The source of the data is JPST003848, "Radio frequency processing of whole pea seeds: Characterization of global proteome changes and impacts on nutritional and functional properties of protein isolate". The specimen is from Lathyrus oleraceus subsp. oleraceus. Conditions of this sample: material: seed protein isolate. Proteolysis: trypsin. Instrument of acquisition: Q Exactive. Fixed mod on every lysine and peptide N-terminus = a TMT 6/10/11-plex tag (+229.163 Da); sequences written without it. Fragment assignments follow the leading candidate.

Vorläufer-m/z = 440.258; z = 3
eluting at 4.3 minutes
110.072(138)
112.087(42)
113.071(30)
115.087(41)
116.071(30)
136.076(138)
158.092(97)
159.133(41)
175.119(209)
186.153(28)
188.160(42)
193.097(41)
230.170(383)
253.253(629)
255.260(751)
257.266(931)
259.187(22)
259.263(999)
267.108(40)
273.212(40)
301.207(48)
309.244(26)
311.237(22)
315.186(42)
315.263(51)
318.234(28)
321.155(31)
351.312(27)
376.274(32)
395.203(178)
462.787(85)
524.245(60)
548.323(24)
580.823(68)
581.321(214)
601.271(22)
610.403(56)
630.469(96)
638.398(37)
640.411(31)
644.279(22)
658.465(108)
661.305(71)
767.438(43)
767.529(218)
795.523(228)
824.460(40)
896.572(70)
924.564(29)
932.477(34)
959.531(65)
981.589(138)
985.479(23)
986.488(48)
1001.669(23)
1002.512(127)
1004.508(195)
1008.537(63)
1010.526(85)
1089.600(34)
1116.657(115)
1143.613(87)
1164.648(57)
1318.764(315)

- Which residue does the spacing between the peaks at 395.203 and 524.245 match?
  The observed gap, 129.042, agrees with the residue mass of glutamate (E), 129.043.

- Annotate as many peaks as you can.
  175.119  y_1
395.203  y_3
524.245  y_4
661.305  y_5
301.207  b_1
658.465  b_2
795.523  b_3
924.564  b_4
462.787  b_4^2+
981.589  b_5
158.092  y_1-NH3
321.155  y_2-NH3
644.279  y_5-NH3
273.212  a_1
630.469  a_2
767.529  a_3
896.572  a_4
1318.764  prec
110.072  imm H
112.087  imm R-NH3
136.076  imm Y
230.170  intact tag

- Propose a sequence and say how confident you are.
  1. AKHEGYR | 99%

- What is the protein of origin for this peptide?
  Seed biotin-containing protein SBP65 (SBP65, Q41060, Pisum sativum), residues 538 to 544 (other genes whose proteins hold it: 3).

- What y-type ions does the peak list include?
  y1, y3, y4 and y5.